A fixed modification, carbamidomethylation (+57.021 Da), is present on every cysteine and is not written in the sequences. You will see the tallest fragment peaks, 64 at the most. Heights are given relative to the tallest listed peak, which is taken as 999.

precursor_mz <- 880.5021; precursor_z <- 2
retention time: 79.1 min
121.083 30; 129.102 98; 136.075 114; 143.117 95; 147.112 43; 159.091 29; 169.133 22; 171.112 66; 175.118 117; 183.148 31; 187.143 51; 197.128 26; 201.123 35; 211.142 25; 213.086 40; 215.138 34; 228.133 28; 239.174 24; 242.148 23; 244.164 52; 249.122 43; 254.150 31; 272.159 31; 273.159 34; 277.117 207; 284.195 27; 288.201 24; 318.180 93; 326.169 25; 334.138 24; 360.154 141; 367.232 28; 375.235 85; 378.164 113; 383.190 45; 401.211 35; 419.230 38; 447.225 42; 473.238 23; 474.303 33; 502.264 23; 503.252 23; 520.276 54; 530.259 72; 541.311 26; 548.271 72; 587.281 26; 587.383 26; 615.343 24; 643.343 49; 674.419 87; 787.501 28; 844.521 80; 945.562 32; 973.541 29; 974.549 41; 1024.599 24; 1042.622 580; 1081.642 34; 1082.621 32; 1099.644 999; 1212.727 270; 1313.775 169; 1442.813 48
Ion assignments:
175.118 y_1
288.201 y_2
375.235 y_3
474.303 y_4
587.383 y_5
674.419 y_6
787.501 y_7
844.521 y_8
945.562 y_9
1042.622 y_10
1099.644 y_11
1212.727 y_12
1313.775 y_13
1442.813 y_14
171.112 b_2
318.180 b_3
447.225 b_4
548.271 b_5
1024.599 y_10-H2O
1081.642 y_11-H2O
1082.621 y_11-NH3
530.259 b_5-H2O
643.343 b_6-H2O
143.117 a_2
419.230 a_4
520.276 a_5
187.143 internal TL-CO
197.128 internal TL-H2O
201.123 internal LS
215.138 internal TL
249.122 internal FE-CO
254.150 internal TLG-H2O
272.159 internal TLG
277.117 internal FE
360.154 internal FET-H2O
378.164 internal FET
Interpretation: GIFETLGPTGLSLVSLR
Certainty: 99%
Theoretical neutral mass: 1758.9880 Da
Cleavages seen: 15 of 16
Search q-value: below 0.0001
Protein's organism: Phaeodactylum tricornutum
Measured neutral mass: 1758.990 Da
Residues the ladder does not order: G1-I2

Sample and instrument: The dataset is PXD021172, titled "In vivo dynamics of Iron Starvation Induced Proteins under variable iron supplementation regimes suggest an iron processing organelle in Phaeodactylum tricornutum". The sample was sourced from Phaeodactylum tricornutum. Experimental condition: material: cells. Digestion protease: trypsin. Spectra were acquired on Q Exactive Plus.